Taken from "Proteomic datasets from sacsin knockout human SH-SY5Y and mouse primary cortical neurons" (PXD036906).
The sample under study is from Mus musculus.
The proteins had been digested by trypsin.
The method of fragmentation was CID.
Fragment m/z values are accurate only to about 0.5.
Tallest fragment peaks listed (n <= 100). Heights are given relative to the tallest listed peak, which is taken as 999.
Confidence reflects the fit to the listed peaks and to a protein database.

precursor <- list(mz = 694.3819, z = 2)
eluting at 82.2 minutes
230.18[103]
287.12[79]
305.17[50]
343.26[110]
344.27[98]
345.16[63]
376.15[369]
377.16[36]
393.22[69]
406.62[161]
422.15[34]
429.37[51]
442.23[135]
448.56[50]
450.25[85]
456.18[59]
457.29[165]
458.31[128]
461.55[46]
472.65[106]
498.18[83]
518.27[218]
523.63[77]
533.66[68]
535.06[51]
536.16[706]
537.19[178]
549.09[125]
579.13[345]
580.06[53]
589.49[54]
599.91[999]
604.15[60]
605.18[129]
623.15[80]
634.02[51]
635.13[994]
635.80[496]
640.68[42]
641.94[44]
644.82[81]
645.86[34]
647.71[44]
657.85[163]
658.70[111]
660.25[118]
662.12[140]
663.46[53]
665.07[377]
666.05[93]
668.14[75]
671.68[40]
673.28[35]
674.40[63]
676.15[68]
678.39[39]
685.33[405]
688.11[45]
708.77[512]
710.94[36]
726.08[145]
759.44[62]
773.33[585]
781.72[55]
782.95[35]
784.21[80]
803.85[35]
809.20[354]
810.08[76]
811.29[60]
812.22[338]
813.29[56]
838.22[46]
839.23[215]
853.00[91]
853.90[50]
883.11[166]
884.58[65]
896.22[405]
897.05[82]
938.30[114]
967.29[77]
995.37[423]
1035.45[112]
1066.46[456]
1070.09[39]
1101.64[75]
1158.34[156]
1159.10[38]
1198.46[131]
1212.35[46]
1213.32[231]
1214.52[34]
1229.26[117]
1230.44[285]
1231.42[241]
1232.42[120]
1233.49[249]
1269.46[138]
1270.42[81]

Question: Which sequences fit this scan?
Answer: {"[+229.1629]-GYEFLGVAFR": "almost certain"}

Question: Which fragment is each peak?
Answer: b1 = 287.12 | y3 = 393.22 | a2 = 422.15 | b2 = 450.25 | y5 = 549.09 | b3 = 579.13 | b3 13C = 580.06 | y6 = 662.12 | p-18^2 = 685.33 | b4 = 726.08 | y7 = 809.20 | y7 13C = 810.08 | b5 = 839.23 | b6 = 896.22 | b6 13C = 897.05 | y8 = 938.30 | b7 = 995.37 | b8 = 1066.46 | b9 = 1213.32 | b9 13C = 1214.52

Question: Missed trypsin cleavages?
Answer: No.

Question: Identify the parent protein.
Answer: F-box/SPRY domain-containing protein 1 (Fbxo45, Q8K3B1), residues 246 to 255.